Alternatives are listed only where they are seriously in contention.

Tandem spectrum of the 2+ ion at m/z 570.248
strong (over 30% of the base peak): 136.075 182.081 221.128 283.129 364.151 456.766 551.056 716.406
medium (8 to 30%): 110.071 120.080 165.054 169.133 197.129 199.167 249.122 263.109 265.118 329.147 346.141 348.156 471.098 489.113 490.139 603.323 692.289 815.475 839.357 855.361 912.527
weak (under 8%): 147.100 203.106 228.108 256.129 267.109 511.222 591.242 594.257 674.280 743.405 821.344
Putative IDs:
* TFDFTSGTTY (confidence 99%)
Modifications: none
Chemical formula: C52H70N10O19
Backbone bonds with an ion: 5 of 9
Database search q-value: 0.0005
Species: Heligmosomoides polygyrus
Precursor neutral mass: 1138.481 Da
Cleavage: one end was not made by the enzyme
Residues whose order the peaks leave open: T1-F2, T5-T8
Ion assignments:
y1: 182.081
y2: 283.129
b2: 249.122
b3: 364.151
b4: 511.222
y2-H2O: 265.118
b3-H2O: 346.141
b5-H2O: 594.257
b8-H2O: 839.357
a2: 221.128
immonium F: 120.080
immonium Y: 136.075

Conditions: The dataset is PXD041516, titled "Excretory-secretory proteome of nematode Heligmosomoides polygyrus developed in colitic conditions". Material from Heligmosomoides polygyrus bakeri was analysed. Proteins were subjected to digestion with trypsin. Instrument for these spectra: LTQ Orbitrap Elite.